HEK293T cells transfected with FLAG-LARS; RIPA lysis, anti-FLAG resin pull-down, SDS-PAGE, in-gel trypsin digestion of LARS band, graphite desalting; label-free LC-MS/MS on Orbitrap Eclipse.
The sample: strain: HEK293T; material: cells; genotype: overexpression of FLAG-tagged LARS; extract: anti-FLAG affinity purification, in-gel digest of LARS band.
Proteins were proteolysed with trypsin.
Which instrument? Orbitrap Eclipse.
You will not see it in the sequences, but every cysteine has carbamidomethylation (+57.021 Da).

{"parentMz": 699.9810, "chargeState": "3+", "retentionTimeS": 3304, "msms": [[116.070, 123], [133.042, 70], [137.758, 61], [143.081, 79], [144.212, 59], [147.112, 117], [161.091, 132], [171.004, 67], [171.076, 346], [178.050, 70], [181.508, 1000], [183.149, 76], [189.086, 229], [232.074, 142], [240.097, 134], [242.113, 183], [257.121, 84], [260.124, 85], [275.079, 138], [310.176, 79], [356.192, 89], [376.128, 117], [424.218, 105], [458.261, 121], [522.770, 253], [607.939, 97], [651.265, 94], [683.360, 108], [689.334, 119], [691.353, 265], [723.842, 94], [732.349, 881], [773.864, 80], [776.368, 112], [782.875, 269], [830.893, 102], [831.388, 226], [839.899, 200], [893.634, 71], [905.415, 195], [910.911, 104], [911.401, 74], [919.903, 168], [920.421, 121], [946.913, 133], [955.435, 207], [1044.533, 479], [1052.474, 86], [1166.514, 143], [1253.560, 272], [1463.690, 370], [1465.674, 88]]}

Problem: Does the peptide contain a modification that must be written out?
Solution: The answer is no.

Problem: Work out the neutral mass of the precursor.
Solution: Neutral mass = 3 × (m/z − 1.00728) = 2096.921 Da.

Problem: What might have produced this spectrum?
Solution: STACNTPLSNFESHQNYK (near certain, 99%)

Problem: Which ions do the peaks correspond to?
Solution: [(133.042, "immonium C(cam)"), (147.112, "y1"), (161.091, "a2"), (171.076, "b2-H2O"), (189.086, "b2"), (232.074, "int. AC"), (242.113, "b3-H2O"), (260.124, "b3"), (275.079, "int. CN"), (310.176, "y2"), (376.128, "int. CNT"), (424.218, "y3"), (689.334, "y5"), (723.842, "y12-NH3++"), (732.349, "y12++"), (773.864, "y13-H2O++"), (776.368, "y6"), (782.875, "y13++"), (830.893, "y14-H2O++"), (831.388, "y14-NH3++"), (839.899, "y14++"), (905.415, "y7"), (910.911, "y15-H2O++"), (911.401, "y15-NH3++"), (919.903, "y15++"), (946.913, "y16-NH3++"), (955.435, "y16++"), (1052.474, "y8"), (1166.514, "y9"), (1253.560, "y10"), (1463.690, "y12")]

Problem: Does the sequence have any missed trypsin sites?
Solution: Count: 0.

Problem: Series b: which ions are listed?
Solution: b2 and b3.

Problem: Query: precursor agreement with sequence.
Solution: The error is -0.5 ppm relative to the theoretical m/z of 699.9813.

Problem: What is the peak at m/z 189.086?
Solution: At m/z 189.086 the ion is b2, which denotes the first 2 residues (ST), charge 1+.